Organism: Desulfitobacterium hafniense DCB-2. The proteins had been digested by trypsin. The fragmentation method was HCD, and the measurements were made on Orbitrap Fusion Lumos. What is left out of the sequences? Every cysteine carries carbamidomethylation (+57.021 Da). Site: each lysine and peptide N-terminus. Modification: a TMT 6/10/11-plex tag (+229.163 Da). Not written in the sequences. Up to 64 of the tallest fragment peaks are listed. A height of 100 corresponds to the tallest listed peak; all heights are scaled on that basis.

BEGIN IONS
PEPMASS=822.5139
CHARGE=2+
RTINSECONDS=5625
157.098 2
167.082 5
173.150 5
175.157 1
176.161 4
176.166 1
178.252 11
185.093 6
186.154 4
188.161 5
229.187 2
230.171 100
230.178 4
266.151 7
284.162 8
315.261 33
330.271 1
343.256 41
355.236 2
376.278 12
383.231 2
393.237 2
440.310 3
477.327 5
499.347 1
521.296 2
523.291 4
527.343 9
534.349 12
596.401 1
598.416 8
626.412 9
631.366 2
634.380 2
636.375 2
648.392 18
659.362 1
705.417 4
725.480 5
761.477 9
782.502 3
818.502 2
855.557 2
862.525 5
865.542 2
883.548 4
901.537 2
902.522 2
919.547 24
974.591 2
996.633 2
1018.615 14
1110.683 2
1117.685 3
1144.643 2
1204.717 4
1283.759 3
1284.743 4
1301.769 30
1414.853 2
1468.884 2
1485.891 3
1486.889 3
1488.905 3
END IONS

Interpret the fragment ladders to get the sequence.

Precursor m/z 822.5139, charge 2+, neutral mass 1643.013 Da.

Series: y; read from: C-terminus; start: water plus a proton (19.018):
y1 376.278: +357.260 = K(+229.16)
y2 477.327: +101.049 = T
y3 534.349: +57.022 = G
y4 648.392: +114.043 = N
y5 761.477: +113.085 = L/I
y6 862.525: +101.048 = T
y7 919.547: +57.022 = G
y8 1018.615: +99.068 = V
y9 1117.685: +99.070 = V
y10 1204.717: +87.032 = S
y11 1301.769: +97.052 = P
What is left from the last y ion to MH+: 342.25 = L/I with the terminal +229.16

b series read N-terminus first; origin at a proton (1.007):
b1 343.256: +342.249 = L/I with the terminal +229.16
b2 440.310: +97.054 = P
b3 527.343: +87.033 = S
b4 626.412: +99.069 = V
b5 725.480: +99.068 = V
b6 782.502: +57.022 = G
b7 883.548: +101.046 = T
b8 996.633: +113.085 = L/I
b9 1110.683: +114.050 = N
From: last b ion; to: whole peptide (MH+ - H2O); difference: 515.33 = an unresolved gap

Match: LPSVVGTINGTK, calculated mass 1643.002 Da. These steps cannot tell L from I.

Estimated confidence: secure
Fragment matches: 157.098 -> int(VG); 167.082 -> int(PS-18); 185.093 -> int(PS); 230.171 -> intact tag; 266.151 -> int(PSV-18); 284.162 -> int(PSV); 315.261 -> a1; 343.256 -> b1; 376.278 -> y1; 383.231 -> int(PSVV); 440.310 -> b2; 477.327 -> y2; 499.347 -> a3; 527.343 -> b3; 534.349 -> y3; 598.416 -> a4; 626.412 -> b4; 631.366 -> y4-17; 648.392 -> y4; 725.480 -> b5; 761.477 -> y5; 782.502 -> b6; 855.557 -> a7; 862.525 -> y6; 865.542 -> b7-18; 883.548 -> b7; 901.537 -> y7-18; 902.522 -> y7-17; 919.547 -> y7; 996.633 -> b8; 1018.615 -> y8; 1110.683 -> b9; 1117.685 -> y9; 1204.717 -> y10; 1283.759 -> y11-18; 1284.743 -> y11-17; 1301.769 -> y11